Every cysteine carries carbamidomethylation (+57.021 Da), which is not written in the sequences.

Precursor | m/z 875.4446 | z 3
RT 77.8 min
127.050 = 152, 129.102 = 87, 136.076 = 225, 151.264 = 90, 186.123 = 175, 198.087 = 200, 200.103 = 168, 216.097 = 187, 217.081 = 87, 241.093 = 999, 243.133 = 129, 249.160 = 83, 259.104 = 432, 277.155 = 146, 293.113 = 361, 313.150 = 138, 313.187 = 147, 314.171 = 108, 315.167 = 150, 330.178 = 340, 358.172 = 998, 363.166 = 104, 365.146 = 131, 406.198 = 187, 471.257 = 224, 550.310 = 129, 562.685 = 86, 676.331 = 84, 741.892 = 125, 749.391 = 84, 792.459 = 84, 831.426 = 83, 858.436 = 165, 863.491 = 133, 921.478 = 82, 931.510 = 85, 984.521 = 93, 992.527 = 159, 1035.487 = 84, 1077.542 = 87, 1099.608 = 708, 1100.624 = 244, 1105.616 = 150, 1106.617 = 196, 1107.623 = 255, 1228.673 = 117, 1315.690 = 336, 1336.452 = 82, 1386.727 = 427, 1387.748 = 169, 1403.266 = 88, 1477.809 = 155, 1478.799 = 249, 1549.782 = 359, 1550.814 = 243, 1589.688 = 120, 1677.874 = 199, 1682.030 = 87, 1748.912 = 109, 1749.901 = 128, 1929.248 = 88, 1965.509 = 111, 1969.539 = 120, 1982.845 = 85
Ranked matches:
- [+43.0058]-TNVLYELAQYASEPSEQELLRK (confidence 90%)
Mods: carbamylation on the N-terminus | Calculated monoisotopic mass: 2623.3130 Da | Error: -0.4 ppm | Matched intensity: 61% | Backbone bonds with an ion: 10 of 21 | Protein's organism: Homo sapiens | Measured neutral mass: 2623.312 Da
Assigned peaks: y9 = 1099.608 | y9^2 = 550.310 | y10 = 1228.673 | y11 = 1315.690 | y12 = 1386.727 | y13 = 1549.782 | y14 = 1677.874 | y15 = 1748.912 | y18^2 = 1077.542 | b2 = 259.104 | b3 = 358.172 | b4 = 471.257 | y1-18 = 129.102 | b2-18 = 241.093 | b7-18 = 858.436 | a3 = 330.178 | AQ internal = 200.103 | SE internal = 217.081 | EL internal = 243.133 | LY-28 internal = 249.160 | LY internal = 277.155 | YE internal = 293.113 | LAQ internal = 313.187 | ELA internal = 314.171 | AQY internal = 363.166 | LYE internal = 406.198 | immonium Y = 136.076 | y15+i = 1749.901

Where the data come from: The material is from Homo sapiens. The sample was digested using trypsin. Frag. method: HCD.